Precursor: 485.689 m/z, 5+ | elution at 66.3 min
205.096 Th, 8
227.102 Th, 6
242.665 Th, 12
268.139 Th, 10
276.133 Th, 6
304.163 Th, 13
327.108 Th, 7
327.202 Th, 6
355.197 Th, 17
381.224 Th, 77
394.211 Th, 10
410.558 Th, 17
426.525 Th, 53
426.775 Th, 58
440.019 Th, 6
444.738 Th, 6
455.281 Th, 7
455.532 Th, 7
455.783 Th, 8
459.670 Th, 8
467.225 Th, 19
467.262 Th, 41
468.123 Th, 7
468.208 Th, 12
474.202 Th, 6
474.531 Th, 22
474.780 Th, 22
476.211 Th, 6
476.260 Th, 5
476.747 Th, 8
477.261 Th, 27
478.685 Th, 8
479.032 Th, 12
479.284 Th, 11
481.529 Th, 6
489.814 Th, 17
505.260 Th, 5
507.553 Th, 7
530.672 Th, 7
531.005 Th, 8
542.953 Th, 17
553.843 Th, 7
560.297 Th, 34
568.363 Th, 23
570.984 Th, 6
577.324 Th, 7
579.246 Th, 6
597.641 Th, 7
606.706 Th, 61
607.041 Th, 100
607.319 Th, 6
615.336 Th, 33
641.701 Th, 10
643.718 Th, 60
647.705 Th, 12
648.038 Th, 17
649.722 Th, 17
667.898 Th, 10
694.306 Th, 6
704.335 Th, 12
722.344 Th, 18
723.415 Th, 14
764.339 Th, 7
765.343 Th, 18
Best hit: [Gln->pyro-Glu]-QRLPEDLQPRLRDKLVPRVL
Reliability: 0.90
Formula: C108H186N34O29
Calculated monoisotopic mass: 2423.4125 Da
Cleavages seen: 7 of 19
Source protein: Guanine nucleotide-binding protein subunit beta-like protein (CHLRE_12g495650v5, A0A2K3D224)
Location: 160-179
Taxon: Chlamydomonas reinhardtii
Precursor neutral mass: 2423.409 Da
Order not fixed by the main ion series: Q1-R2, Q8-V16, P17-L20
Fragment ions: y4^2+ at 242.665, y13^3+ at 530.672, y14^3+ at 568.363, y15^3+ at 606.706, y16^3+ at 649.722, b2 at 268.139, b3 at 381.224, b5 at 607.319, b5^2+ at 304.163, b6 at 722.344, b16^3+ at 647.705, b6-18 at 704.335, y13^3+ isotope at 531.005, y15^3+ isotope at 607.041, b16^3+ isotope at 648.038

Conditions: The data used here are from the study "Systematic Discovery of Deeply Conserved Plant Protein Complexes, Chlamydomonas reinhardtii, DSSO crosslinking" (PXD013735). The sample material stems from Chlamydomonas reinhardtii. Sample conditions: run type: fraction series; strain: UTEX 90; material: whole-cell native extract; treatment: DSSO crosslinking (0.5 mM, 1 hour); extract: size exclusion chromatography fraction of native extract; fraction: SEC fraction 16. The peptides come from proteins digested with chymotrypsin. These are CID spectra acquired on Orbitrap Fusion Lumos.